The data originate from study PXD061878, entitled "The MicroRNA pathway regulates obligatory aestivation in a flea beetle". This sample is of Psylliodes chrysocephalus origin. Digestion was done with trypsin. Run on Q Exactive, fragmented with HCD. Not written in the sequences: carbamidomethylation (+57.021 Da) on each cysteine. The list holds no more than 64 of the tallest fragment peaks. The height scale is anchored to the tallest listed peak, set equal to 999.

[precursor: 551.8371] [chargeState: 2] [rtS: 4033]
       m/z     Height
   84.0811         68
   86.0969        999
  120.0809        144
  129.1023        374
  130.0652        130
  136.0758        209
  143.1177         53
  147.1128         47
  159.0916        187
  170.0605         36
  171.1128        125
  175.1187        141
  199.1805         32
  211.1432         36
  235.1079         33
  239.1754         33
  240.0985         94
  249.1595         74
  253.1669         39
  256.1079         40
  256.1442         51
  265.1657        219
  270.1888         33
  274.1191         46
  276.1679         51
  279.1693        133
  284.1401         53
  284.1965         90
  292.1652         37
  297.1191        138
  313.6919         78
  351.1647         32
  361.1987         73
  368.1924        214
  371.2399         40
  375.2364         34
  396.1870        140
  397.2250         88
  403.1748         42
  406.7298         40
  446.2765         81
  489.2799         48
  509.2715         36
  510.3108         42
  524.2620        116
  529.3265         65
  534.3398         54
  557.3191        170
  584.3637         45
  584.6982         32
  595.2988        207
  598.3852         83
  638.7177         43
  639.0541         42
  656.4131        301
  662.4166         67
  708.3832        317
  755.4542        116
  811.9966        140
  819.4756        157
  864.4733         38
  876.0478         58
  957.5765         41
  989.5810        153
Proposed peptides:
- IGIYPLWLK (confident, 99%)
Mods: none
Molecular formula: C57H87N11O11
Error: +0.9 ppm
Protein: Large ribosomal subunit protein uL3m (PSYICH_LOCUS9645, A0A9P0D3H6)
Position in protein: 108-116
Residues whose order the peaks leave open: P5-L6, W7-L8
Assigned peaks: 84.0811 = imm(K-NH3), 86.0969 = imm(L/I), 129.1023 = y1-H2O+, 136.0758 = imm(Y), 143.1177 = a2+, 147.1128 = y1+, 159.0916 = imm(W), 171.1128 = b2+, 284.1965 = b3+, 397.2250 = internal PLW, 446.2765 = y3+, 510.3108 = internal PLWL, 656.4131 = y5+, 819.4756 = y6+, 989.5810 = y8+